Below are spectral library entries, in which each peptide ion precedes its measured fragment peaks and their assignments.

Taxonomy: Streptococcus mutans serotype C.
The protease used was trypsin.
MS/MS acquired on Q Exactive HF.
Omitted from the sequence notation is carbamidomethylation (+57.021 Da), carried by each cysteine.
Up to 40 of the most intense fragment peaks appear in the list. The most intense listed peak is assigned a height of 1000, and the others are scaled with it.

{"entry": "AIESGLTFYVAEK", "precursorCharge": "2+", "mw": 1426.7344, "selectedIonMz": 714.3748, "productMz": [157.133, 185.128, 303.688, 129.102, 857.435, 756.390, 120.080, 609.321, 1114.568, 136.075, 347.191, 147.112, 1027.535, 446.259, 173.128, 1243.619, 303.645, 110.071, 617.291, 215.139, 1225.608, 258.144, 130.086, 201.122, 470.224], "RelativeIntensity": [1000, 468, 281, 214, 213, 191, 188, 183, 182, 160, 154, 151, 149, 130, 121, 119, 96, 57, 51, 50, 49, 48, 48, 45, 40], "ann": ["a2", "b2", "", "y1-H2O", "y7", "y6", "F immonium", "y5", "y10", "Y immonium", "y3", "y1", "y9", "y4", "", "y11", "", "", "", "int LT", "y11-H2O", "y2-H2O", "y1-NH3", "", ""]}
Posterior probability: 99%

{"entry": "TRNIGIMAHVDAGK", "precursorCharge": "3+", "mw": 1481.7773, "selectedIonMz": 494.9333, "productMz": [110.072, 542.305, 655.388, 857.464, 303.687, 217.359, 217.332, 129.103, 829.479, 275.171, 627.401, 489.269, 626.329, 604.818, 697.361, 390.198, 104.053, 248.931, 204.136, 147.113, 334.152], "RelativeIntensity": [1000, 749, 621, 567, 564, 563, 560, 512, 458, 407, 263, 229, 224, 192, 192, 187, 171, 148, 148, 145, 141], "ann": ["H immonium", "b5", "b6", "b8", "", "", "", "y1-H2O", "", "y3", "", "y5", "y6", "b11²⁺", "y7", "y4", "M immonium", "", "y2", "y1", ""]}
Posterior probability: 99%

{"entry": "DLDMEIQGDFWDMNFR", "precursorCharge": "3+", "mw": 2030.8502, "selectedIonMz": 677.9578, "productMz": [682.297, 201.123, 159.091, 868.359, 567.270, 344.145, 743.437, 175.119, 755.397, 303.667, 559.316, 217.128, 1187.488, 996.534, 1015.433, 1034.552, 173.128, 217.154, 604.228, 871.492, 672.403, 229.117, 219.079, 673.395, 376.114, 197.129, 997.524, 247.074, 814.408, 261.090, 417.303, 183.112, 242.149], "RelativeIntensity": [1000, 959, 673, 635, 593, 592, 556, 503, 492, 485, 457, 454, 431, 385, 356, 339, 323, 202, 189, 179, 164, 161, 161, 152, 148, 148, 135, 128, 117, 106, 104, 104, 97], "ann": ["y5", "a2", "W immonium", "", "y4", "b3", "", "y1", "", "", "", "", "y9", "", "y7", "", "", "", "b5", "", "", "b2", "int DM-CO", "", "int DME", "", "", "int DM", "", "int ME", "", "", "int IQ"]}
Posterior probability: 99%